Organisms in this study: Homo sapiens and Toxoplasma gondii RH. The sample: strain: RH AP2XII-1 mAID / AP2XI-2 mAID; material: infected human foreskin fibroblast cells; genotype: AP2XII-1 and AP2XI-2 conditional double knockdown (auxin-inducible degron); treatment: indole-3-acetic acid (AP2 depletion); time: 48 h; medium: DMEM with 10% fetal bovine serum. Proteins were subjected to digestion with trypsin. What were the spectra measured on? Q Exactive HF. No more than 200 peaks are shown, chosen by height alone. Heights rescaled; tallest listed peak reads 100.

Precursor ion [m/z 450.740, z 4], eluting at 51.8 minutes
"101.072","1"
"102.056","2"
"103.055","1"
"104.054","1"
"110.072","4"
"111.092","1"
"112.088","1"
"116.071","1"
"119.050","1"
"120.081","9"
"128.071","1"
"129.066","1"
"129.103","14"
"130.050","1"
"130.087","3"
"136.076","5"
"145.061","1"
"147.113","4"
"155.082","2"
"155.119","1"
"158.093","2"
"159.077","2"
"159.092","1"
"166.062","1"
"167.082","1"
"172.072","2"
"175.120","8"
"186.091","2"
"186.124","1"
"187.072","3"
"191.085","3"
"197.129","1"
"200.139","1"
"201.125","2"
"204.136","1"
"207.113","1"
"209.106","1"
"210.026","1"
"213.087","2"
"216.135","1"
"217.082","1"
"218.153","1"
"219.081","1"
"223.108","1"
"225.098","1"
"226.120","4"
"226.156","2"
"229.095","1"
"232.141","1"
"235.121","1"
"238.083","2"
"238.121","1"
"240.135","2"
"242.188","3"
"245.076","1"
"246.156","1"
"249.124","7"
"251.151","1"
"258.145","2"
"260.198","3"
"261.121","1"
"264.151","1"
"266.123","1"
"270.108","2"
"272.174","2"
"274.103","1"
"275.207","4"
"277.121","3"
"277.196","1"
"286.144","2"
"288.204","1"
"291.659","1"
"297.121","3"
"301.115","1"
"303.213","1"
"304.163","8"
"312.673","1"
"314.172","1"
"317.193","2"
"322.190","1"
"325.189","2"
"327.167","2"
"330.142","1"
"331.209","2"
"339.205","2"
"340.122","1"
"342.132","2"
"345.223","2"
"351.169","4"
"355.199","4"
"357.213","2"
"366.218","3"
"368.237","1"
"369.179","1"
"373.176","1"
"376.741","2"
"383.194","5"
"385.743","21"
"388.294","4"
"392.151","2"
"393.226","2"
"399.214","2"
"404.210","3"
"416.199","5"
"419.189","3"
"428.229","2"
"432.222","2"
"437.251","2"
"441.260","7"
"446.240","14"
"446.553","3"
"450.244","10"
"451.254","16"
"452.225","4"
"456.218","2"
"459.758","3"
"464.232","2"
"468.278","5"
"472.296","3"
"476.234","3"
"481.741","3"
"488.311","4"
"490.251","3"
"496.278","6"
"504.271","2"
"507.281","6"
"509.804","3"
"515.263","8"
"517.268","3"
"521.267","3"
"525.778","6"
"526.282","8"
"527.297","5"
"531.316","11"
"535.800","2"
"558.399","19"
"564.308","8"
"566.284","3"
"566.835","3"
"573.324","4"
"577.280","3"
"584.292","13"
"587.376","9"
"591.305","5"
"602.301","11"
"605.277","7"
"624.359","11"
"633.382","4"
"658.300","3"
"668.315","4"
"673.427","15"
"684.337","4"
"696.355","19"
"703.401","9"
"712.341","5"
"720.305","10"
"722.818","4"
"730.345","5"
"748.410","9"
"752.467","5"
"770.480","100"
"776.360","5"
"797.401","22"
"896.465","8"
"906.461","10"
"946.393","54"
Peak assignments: 770.48 is y7, 385.74 is y7^2+, 558.40 is y5, 673.43 is y6, 129.10 is y1-18, 446.24 is prec-18^4+, 584.29 is b6-18, 602.30 is b6, 515.26 is b5, 564.31 is y12^2+, 441.26 is y8-18^2+, 496.28 is PDGLL internal, 507.28 is y10^2+, 712.34 is b8-18, 752.47 is y7-18, 383.19 is PDGL internal, 147.11 is y1, 388.29 is y3, 275.21 is y2, 191.09 is a2, 130.09 is y1-17, 535.80 is y11^2+, 327.17 is PASA internal, 102.06 is imm. E, 270.11 is PDG internal, 376.74 is y7-18^2+, 342.13 is EPD internal, 172.07 is GGG internal, 301.12 is GGGE internal, 229.10 is GGGG internal, 219.08 is b2, 104.05 is imm. M
Potential peptides:
- SMKPASAGGGGEPDGLLKK, probability 99%
Intensity explained: 38% | Backbone bonds with an ion: 12 of 18 | Protein: Superoxide dismutase [Fe] (BN1205_101430, A0A0F7VAX6) | Position in protein: 164-182 | Neutral mass: 1798.931 Da | Order taken from the database: S1-M2, K3-A5, G10-E12, G15-L16